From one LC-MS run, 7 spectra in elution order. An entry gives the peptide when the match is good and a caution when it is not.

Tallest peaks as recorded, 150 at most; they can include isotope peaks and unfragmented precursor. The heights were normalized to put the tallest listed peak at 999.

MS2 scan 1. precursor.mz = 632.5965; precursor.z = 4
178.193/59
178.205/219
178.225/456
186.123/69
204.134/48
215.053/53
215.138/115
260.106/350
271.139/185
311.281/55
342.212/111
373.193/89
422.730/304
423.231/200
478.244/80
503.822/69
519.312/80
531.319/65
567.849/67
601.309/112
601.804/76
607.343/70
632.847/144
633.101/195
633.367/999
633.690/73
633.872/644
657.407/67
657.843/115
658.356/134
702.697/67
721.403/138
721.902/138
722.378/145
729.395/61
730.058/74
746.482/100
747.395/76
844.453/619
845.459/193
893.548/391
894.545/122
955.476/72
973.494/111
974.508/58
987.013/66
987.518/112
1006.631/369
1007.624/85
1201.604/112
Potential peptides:
  VK[+114.0429]TLTGKEIEIDIEPTDKVER (strong)
Formula: C109H187N29O39
Error: +1.1 ppm
Cleavages seen: 9 of 20
Precursor neutral mass: 2526.357 Da
Peak assignments:
531.319  y4
747.395  y6
844.453  y7
422.730  y7^2+
973.494  y8
1201.604  y10
601.309  y10^2+
657.843  y11^2+
722.378  y12^2+
729.395  y19^3+
342.212  b2
607.343  b10^2+
721.403  b12^2+
955.476  y8-H2O
478.244  y8-H2O^2+
423.231  y7^2+ 13C
721.902  b12^2+ 13C
845.459  y7 13C

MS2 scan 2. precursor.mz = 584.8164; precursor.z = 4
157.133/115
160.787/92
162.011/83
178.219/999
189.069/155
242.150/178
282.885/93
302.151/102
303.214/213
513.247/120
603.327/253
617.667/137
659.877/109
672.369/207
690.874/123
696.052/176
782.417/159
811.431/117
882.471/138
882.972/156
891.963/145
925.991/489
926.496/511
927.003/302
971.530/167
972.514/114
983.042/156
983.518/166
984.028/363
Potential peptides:
  MGLALSSLNK[+114.0429]HVEAVAYYKK (strong)
Formula: C105H170N28O30S
Error: +0.3 ppm
Cleavages seen: 7 of 19
Precursor neutral mass: 2335.236 Da
Peak assignments:
672.369  y5
971.530  y8
782.417  y12^2+
882.471  y14^2+
925.991  y15^2+
617.667  y15^3+
189.069  b2
302.151  b3
242.150  int(GLA)
882.972  y14^2+ 13C
926.496  y15^2+ 13C
927.003  y15^2+ 13C2

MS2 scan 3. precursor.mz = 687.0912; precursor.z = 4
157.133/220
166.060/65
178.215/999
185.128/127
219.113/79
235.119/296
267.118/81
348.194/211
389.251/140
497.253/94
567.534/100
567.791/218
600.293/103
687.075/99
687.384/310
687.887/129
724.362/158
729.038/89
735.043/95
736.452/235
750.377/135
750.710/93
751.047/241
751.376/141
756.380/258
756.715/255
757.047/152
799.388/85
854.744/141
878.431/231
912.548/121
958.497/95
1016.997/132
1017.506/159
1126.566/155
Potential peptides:
  LAYMPHTFFIGDHANM[+15.9949]FPHLK[+114.0429]K (weak)
  LAYM[+15.9949]PHTFFIGDHANMFPHLK[+114.0429]K (very weak)
Precursor neutral mass: 2744.336 Da
Peak assignments under the best match:
389.251  y2
736.452  y5
1016.997  y16^2+
756.380  y18^3+
600.293  y19^4+
185.128  b2
348.194  b3
157.133  a2
756.715  y18^3+ 13C
757.047  y18^3+ 13C2
1017.506  y16^2+ 13C

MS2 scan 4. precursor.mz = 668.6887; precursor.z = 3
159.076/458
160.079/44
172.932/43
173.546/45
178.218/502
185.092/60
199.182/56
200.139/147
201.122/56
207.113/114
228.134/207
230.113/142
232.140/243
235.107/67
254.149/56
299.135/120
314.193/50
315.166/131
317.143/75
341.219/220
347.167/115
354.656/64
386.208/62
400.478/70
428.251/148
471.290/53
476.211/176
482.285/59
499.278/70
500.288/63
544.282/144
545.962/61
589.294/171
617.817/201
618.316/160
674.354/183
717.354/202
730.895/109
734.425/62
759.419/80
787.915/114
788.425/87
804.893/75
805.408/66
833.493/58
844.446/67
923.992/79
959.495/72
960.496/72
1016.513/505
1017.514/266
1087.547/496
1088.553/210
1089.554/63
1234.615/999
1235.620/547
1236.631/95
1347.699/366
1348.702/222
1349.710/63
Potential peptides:
  TASGLNK[+114.0429]SQILEMNQKK (very weak)
  TASGLNKSQILEMNQKK[+114.0429] (very weak)
  TASGLNKSQILEMNQK[+114.0429]K (very weak)
Precursor neutral mass: 2003.044 Da
Peak assignments under the best match:
730.895  y11^2+
787.915  y12^2+
317.143  b4
299.135  b4-H2O

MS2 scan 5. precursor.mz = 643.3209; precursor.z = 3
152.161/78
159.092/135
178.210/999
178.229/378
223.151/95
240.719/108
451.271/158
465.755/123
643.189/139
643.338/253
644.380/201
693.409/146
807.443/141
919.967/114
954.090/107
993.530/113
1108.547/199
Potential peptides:
  HSFFSTIDWNK[+114.0429]LYR (strong)
Formula: C90H126N24O24
Error: +1.7 ppm
Cleavages seen: 5 of 13
Precursor neutral mass: 1926.941 Da
Peak assignments:
451.271  y3
693.409  y4
807.443  y5
993.530  y6
1108.547  y7
159.092  W immonium

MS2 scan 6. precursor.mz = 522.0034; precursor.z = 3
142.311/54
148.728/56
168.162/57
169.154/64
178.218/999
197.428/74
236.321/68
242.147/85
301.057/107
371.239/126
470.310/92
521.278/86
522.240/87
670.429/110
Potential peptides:
  GAIILAK[+114.0429]LSIVPVR (strong)
Formula: C72H130N20O18
Error: +0.7 ppm
Cleavages seen: 4 of 13
Precursor neutral mass: 1562.988 Da
Peak assignments:
371.239  y3
470.310  y4
670.429  y6
242.147  b3

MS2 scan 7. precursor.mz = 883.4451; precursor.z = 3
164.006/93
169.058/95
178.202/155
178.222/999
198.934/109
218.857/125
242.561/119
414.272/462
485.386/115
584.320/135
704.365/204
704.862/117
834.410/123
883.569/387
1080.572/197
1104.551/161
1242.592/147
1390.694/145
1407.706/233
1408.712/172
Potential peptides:
  VNQK[+114.0429]AAESLADPTEYENLFPGLK (weak)
Precursor neutral mass: 2647.313 Da
Peak assignments:
414.272  y4
1080.572  y9
1407.706  y12
704.365  y12^2+
584.320  b4
1390.694  y12-NH3
1242.592  b22-H2O^2+
704.862  y12^2+ 13C
1408.712  y12 13C

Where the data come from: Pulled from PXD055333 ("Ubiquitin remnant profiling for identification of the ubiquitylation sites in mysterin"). Species of origin: Homo sapiens. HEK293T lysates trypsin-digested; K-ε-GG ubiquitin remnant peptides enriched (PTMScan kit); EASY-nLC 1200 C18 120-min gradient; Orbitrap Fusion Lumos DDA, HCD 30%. Recorded for this sample: strain: HEK293T; material: cells; genotype: mysterin RING finger and ATPase mutant (H4014N/K2426A/K2775A) overexpression; extract: K-ε-GG ubiquitin remnant peptide enrichment. Proteins were cut into peptides with trypsin. Instrument used: Orbitrap Fusion Lumos. Fragmentation used: HCD.